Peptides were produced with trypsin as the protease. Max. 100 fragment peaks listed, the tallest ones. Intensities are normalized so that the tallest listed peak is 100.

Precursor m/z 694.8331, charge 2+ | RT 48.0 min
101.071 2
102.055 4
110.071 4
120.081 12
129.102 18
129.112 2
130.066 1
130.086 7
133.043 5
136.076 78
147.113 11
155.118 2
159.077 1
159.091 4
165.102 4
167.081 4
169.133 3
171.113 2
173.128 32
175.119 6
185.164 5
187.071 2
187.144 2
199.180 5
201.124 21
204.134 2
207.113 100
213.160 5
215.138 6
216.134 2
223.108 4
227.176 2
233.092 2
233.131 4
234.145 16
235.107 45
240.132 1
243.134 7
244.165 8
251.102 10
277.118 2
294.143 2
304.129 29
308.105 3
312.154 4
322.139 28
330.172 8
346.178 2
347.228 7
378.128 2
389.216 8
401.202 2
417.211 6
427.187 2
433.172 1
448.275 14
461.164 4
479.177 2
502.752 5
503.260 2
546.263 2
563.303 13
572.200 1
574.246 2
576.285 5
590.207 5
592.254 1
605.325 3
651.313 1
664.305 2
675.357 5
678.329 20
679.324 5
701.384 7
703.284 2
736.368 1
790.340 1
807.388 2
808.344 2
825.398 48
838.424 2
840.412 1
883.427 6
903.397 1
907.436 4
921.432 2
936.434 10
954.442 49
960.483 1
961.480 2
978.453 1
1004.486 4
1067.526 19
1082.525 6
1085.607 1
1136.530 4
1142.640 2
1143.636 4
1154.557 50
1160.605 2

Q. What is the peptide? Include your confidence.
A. AYSLEFDDTLSK (prob. 0.99)

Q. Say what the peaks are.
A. 147.113 [y1], 234.145 [y2], 347.228 [y3], 448.275 [y4], 563.303 [y5], 678.329 [y6], 825.398 [y7], 954.442 [y8], 1067.526 [y9], 1154.557 [y10], 235.107 [b2], 322.139 [b3], 129.102 [y1-18], 130.086 [y1-17], 216.134 [y2-18], 807.388 [y7-18], 936.434 [y8-18], 304.129 [b3-18], 417.211 [b4-18], 808.344 [b7-18], 207.113 [a2], 294.143 [a3], 173.128 [internal SL-28], 187.144 [internal TL-28], 201.124 [internal SL], 215.138 [internal TL], 223.108 [internal YS-28], 233.092 [internal YS-18], 243.134 [internal LE], 251.102 [internal YS], 277.118 [internal EF], 378.128 [internal FDD], 479.177 [internal FDDT], 102.055 [immonium E], 120.081 [immonium F], 136.076 [immonium Y]

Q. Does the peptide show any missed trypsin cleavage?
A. The peptide contains none.